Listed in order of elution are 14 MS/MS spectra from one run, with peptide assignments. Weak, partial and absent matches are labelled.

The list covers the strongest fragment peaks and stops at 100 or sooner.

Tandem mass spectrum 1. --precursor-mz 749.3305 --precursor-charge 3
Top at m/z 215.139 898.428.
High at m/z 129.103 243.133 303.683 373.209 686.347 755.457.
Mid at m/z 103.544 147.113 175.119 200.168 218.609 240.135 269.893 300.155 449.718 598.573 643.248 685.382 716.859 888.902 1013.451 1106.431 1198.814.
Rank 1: LEGAEEEKM(ox)EADPDGQQPEK
ID confidence: fairly high, 90%
Matched peaks:
y1	147.113
y3	373.209
y6	686.347
y8	898.428
y8(2+)	449.718
y9	1013.451
b2	243.133
b3	300.155
y1-H2O	129.103
a2	215.139

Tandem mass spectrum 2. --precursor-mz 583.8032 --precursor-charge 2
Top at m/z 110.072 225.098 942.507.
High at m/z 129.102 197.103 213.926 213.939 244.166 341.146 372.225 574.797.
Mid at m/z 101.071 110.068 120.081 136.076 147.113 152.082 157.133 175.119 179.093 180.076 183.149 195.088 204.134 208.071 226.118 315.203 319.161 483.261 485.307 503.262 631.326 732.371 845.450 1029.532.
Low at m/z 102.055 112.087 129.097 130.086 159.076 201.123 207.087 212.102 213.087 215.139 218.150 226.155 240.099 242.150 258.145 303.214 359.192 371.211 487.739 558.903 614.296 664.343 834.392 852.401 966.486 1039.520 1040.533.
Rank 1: HSPLTQMGPAK
ID confidence: high, 99%
Matched peaks:
y1	147.113
y2	218.150
y3	315.203
y4	372.225
y5	503.262
y6	631.326
y7	732.371
y8	845.450
y9	942.507
y10	1029.532
b2	225.098
b6	664.343
b8	852.401
y1-H2O	129.102
y1-NH3	130.086
y2-NH3	201.123
y6-NH3	614.296
b2-H2O	207.087
b8-H2O	834.392
a2	197.103
precursor-H2O(2+)	574.797
internal LT	215.139
internal GPA	226.118
immonium Q	101.071
immonium H	110.072

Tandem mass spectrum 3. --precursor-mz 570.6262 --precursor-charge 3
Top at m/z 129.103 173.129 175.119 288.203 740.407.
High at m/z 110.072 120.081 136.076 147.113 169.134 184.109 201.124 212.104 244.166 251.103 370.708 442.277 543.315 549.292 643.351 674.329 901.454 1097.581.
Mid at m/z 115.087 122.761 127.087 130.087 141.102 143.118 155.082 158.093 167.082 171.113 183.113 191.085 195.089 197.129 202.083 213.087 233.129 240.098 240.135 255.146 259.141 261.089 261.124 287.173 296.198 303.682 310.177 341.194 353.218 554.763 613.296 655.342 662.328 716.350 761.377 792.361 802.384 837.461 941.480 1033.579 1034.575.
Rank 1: ISSNPNPVVQM(ox)SVGHK
ID confidence: fairly high, 90%
Matched peaks:
y1	147.113
y3	341.194
y6	674.329
y7	802.384
y8	901.454
y10	1097.581
y10(2+)	549.292
b2	201.124
b6	613.296
y1-H2O	129.103
y1-NH3	130.087
y5-H2O(2+)	255.146
y8-CH4SO	837.461
y10-CH4SO	1033.579
b2-H2O	183.113
a2	173.129
internal PVV	296.198
immonium H	110.072
y10-CH4SO M+1	1034.575

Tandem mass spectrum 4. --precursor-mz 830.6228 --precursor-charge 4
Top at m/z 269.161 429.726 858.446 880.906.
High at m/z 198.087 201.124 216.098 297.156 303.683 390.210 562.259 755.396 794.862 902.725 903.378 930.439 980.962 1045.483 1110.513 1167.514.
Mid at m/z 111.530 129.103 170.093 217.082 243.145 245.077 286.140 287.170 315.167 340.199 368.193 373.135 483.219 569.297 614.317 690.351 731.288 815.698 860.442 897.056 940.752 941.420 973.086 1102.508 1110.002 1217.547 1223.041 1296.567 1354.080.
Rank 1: GGTVADLDEQDEETVTAGGKEDEDPAKGDQSR
ID confidence: high, 99%
Matched peaks:
y3	390.210
y5	562.259
y6	690.351
y8	858.446
y8(2+)	429.726
y10	1102.508
y11	1217.547
y15(2+)	794.862
y17(2+)	880.906
y18(2+)	930.439
y19(2+)	980.962
y20(2+)	1045.483
y21(2+)	1110.002
y22(2+)	1167.514
y25(3+)	902.725
b3	216.098
b4	315.167
b7	614.317
y23-NH3(2+)	1223.041
b3-H2O	198.087
b4-H2O	297.156
b5-H2O	368.193
b6-H2O	483.219
a4	287.170
internal TV	201.124
internal DE-CO	217.082
internal GGK	243.145
internal DE	245.077
internal VAD	286.140
internal DEQ	373.135

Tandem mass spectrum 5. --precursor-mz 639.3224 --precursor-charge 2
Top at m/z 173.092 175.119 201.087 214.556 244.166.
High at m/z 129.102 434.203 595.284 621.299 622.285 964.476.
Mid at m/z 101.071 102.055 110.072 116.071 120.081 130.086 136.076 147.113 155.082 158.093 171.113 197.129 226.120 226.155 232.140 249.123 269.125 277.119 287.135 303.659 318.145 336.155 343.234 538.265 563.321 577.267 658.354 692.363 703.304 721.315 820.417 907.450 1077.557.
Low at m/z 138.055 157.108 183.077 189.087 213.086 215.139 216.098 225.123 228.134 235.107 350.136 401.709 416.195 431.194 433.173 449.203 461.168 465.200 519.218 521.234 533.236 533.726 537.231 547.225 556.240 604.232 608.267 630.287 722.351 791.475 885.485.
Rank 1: AELGSQEGYVPK
ID confidence: high, 99%
Matched peaks:
y1	147.113
y2	244.166
y3	343.234
y5	563.321
y6	692.363
y7	820.417
y8	907.450
y9	964.476
y10	1077.557
b2	201.087
y1-H2O	129.102
y1-NH3	130.086
y2-H2O	226.155
y7-H2O(2+)	401.709
b2-H2O	183.077
a2	173.092
internal LG	171.113
internal VP	197.129
internal SQ	216.098
internal EGY	350.136
internal EGYV	449.203
immonium Q	101.071
immonium E	102.055
immonium Y	136.076

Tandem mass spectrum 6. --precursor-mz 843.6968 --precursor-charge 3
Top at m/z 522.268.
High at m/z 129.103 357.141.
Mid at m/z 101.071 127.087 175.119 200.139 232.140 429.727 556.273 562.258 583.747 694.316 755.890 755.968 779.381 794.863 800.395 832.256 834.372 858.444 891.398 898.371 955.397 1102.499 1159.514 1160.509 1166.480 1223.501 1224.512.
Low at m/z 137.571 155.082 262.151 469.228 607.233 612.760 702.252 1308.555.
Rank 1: KAPGSDPFM(ox)SSGQGPNGGM(ox)GDPYSR
ID confidence: fairly high, 90%
Matched peaks:
y1	175.119
y2	262.151
y4	522.268
y6	694.316
y8	898.371
y9	955.397
y11	1166.480
y11(2+)	583.747
y12	1223.501
b2	200.139
b6	556.273
b8	800.395
y8-CH4SO	834.372
y9-CH4SO	891.398
y11-CH4SO	1102.499
y12-CH4SO	1159.514
b12-H2O	1160.509
internal PG-CO	127.087
internal PG	155.082
internal PGSD	357.141
immonium Q	101.071
y12 M+1	1224.512

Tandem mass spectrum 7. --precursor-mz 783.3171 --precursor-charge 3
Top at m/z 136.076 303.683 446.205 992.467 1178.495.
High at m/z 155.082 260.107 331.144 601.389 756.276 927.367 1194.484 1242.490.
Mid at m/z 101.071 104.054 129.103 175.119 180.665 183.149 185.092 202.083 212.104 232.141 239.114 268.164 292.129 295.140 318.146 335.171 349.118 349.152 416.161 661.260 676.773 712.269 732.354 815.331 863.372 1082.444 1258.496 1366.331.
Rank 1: NSM(ox)TPNPGYQPSMNTSDM(ox)MGR
ID confidence: low, 55%
Alternatives: NSM(ox)TPNPGYQPSMNTSDMM(ox)GR [very low, 30%]
Positional isomers that this scan does not fully resolve.
Matched peaks (top candidate):
y1	175.119
y2	232.141
y6	712.269
y8	927.367
y11	1242.490
b2	202.083
b3	349.118
b6	661.260
b8	815.331
y8-CH4SO	863.372
y11-CH4SO	1178.495
y12-H2O(2+)	676.773
internal PGY	318.146
internal GYQ	349.152
internal PGYQ	446.205
immonium Q	101.071
immonium M	104.054
immonium Y	136.076

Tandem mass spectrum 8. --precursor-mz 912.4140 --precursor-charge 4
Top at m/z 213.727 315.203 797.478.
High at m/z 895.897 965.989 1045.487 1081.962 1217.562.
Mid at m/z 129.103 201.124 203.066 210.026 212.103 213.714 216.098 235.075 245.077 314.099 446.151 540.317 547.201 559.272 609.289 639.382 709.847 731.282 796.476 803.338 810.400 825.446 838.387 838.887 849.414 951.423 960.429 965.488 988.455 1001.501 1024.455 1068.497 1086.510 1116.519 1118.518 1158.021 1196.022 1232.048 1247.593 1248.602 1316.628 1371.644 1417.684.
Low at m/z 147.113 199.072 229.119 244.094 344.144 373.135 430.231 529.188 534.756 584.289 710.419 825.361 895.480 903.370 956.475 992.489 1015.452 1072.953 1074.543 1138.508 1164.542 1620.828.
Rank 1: DSENTPVKGGTVADLDEQDEETVTAGGKEDEDPAK
ID confidence: high, 99%
Matched peaks:
y1	147.113
y3	315.203
y4	430.231
y5	559.272
y7	803.338
y9	988.455
y10	1045.487
y11	1116.519
y12	1217.562
y12(2+)	609.289
y13	1316.628
y14	1417.684
y16(2+)	838.387
y17(2+)	895.897
y19(2+)	1024.455
y20(2+)	1081.962
y21(2+)	1138.508
y22(2+)	1196.022
b2	203.066
b4	446.151
b5	547.201
b11	1086.510
b14	1371.644
y1-H2O	129.103
y2-NH3	201.124
y18-NH3(2+)	951.423
y19-H2O(2+)	1015.452
y20-H2O(2+)	1072.953
b3-H2O	314.099
b5-H2O	529.188
b11-H2O	1068.497
b11-H2O(2+)	534.756
b12-H2O(2+)	584.289
internal NT	216.098
internal DL	229.119
internal EN	244.094
internal DE	245.077
internal DLD	344.144
internal DEQ	373.135
internal PVKGGT	540.317
y16(2+) M+1	838.887

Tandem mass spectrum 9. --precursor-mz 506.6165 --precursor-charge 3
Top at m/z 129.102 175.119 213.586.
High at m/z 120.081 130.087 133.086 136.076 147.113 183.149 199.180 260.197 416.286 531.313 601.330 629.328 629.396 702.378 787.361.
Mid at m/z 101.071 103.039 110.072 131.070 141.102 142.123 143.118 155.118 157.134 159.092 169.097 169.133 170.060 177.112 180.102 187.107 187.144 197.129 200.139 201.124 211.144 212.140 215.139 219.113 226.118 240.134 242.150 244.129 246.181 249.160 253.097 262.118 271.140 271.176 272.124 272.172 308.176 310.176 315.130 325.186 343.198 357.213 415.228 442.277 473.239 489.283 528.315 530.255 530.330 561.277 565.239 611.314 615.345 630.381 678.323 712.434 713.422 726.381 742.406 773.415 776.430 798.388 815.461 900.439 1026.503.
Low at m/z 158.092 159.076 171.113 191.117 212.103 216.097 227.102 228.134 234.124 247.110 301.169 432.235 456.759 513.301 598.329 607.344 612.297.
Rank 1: VDKQSALM(ox)VNGVLK
ID confidence: high, 99%
Matched peaks:
y1	147.113
y2	260.197
y4	416.286
y5	530.330
y6	629.396
y7	776.430
b3	343.198
b6	629.328
b7	742.406
y1-H2O	129.102
y1-NH3	130.087
y5-NH3	513.301
y7-CH4SO	712.434
b3-H2O	325.186
b6-H2O	611.314
b6-NH3	612.297
a2	187.107
a6	601.330
internal VNG	271.140
internal KQSA	415.228
immonium Q	101.071

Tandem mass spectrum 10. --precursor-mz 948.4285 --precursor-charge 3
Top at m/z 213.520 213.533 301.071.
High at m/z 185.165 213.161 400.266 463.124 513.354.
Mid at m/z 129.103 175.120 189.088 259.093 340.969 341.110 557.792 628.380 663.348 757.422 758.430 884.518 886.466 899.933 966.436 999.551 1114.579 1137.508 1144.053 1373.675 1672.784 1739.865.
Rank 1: VLENDENVEEGNEEEDLEEDIPKR
ID confidence: fairly high, 90%
Matched peaks:
y1	175.120
y3	400.266
y4	513.354
y5	628.380
y6	757.422
y7	886.466
y8	999.551
y9	1114.579
y9(2+)	557.792
y14	1672.784
b2	213.161
a2	185.165

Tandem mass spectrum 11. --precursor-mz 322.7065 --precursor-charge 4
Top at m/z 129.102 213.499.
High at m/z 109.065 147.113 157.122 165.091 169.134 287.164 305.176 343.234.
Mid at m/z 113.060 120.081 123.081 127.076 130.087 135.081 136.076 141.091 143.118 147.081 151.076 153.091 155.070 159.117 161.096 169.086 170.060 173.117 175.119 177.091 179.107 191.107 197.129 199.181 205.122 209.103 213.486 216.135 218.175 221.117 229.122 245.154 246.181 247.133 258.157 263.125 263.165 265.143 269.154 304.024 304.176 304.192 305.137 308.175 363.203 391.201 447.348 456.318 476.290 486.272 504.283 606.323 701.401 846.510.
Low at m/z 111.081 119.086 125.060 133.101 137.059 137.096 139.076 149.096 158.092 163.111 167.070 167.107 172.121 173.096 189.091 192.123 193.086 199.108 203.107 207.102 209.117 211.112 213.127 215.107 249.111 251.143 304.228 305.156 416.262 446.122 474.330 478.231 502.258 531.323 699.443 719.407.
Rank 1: LISKFDKLPVK
ID confidence: fairly high, 90%
Matched peaks:
y1	147.113
y2	246.181
y3	343.234
y3(2+)	172.121
y4	456.318
y6	699.443
y7	846.510
y9(2+)	531.323
y1-H2O	129.102
y1-NH3	130.087
a2	199.181
immonium F	120.081

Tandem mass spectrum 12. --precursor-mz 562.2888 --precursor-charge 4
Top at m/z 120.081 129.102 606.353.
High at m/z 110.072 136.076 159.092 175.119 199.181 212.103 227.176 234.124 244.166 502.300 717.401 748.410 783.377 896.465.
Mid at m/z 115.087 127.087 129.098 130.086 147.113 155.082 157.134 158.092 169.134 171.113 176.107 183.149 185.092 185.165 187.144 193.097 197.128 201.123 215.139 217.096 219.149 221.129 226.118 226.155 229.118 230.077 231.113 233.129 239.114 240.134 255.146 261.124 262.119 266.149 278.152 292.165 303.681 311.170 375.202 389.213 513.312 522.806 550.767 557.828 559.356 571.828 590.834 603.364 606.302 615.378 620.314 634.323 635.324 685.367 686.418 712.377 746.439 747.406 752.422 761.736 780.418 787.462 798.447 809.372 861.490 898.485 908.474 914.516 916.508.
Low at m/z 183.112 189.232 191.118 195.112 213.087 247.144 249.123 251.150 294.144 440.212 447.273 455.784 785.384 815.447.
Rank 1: FTAFKEEYEGKETALLVDR
ID confidence: high, 99%
Matched peaks:
y1	175.119
y3	389.213
y3(2+)	195.112
y4	502.300
y5	615.378
y6	686.418
y7	787.462
y8	916.508
y9(2+)	522.806
b2	249.123
y1-NH3	158.092
y8-H2O	898.485
b2-H2O	231.113
a2	221.129
a3	292.165
immonium F	120.081
immonium Y	136.076

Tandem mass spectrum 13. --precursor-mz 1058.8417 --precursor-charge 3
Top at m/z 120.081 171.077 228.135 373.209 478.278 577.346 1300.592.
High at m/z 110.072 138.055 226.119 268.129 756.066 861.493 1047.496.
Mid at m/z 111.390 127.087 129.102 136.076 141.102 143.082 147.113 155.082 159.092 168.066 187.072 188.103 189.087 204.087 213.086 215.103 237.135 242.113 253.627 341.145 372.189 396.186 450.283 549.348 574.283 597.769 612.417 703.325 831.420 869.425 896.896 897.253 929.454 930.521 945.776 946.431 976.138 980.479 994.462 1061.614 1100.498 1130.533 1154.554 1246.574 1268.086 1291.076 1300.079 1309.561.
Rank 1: LNIHVGNISLVDQFEWDM(ox)SEKENSPEK
ID confidence: high, 99%
Matched peaks:
y1	147.113
y3	373.209
y5	574.283
y6	703.325
y7	831.420
y9	1047.496
y10(2+)	597.769
y11	1309.561
b2	228.135
b4	478.278
b5	577.346
b8	861.493
b10	1061.614
y1-H2O	129.102
y10-CH4SO	1130.533
y22-NH3(2+)	1291.076
b9-H2O	930.521
a4	450.283
a5	549.348
internal VD	215.103
internal HV	237.135
internal KEN	372.189
immonium H	110.072
immonium F	120.081
immonium W	159.092

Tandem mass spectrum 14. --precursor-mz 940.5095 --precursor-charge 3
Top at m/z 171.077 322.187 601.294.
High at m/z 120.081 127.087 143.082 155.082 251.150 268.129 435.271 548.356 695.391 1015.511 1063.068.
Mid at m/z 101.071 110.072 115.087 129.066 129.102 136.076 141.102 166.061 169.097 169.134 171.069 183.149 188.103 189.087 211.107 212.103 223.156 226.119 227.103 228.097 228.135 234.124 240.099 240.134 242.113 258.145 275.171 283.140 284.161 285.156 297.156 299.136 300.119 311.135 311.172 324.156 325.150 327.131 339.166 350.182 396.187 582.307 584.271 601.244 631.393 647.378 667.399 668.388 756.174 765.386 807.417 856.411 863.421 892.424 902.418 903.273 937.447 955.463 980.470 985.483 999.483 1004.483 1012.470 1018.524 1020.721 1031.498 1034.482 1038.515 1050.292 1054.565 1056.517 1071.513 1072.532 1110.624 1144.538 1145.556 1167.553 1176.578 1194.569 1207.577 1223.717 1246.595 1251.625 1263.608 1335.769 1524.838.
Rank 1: LHALLM(ox)PPEPIIINHVISVDPNDQK
ID confidence: fairly high, 90%
Matched peaks:
y2	275.171
y5	601.294
y8	902.418
y9	1015.511
y11	1251.625
y19(2+)	1063.068
b2	251.150
b3	322.187
b4	435.271
b5	548.356
b6	695.391
y1-H2O	129.102
y2-NH3	258.145
y5-NH3	584.271
b6-CH4SO	631.393
a2	223.156
a6	667.399
internal PPE	324.156
internal DPN	327.131
internal PPEPII	647.378
immonium Q	101.071
immonium H	110.072

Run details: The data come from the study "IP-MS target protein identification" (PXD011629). Monoclonal antibodies were used to immunoprecipitate their target proteins from cell culture extracts, maize or zebrafish tissue lysates. The specific bands, identified by comparison with a negative antibody control on SDS-PAGE and Western blot, were excised and analysed by LC-MS/MS to identify the antigen. Recorded for this sample: material: SDS-PAGE gel band of immunoprecipitate; treatment: immunoprecipitation with monoclonal antibody; extract: antibody pull-down, in-gel digest. The proteins underwent trypsin digestion. Fragmentation was done with HCD.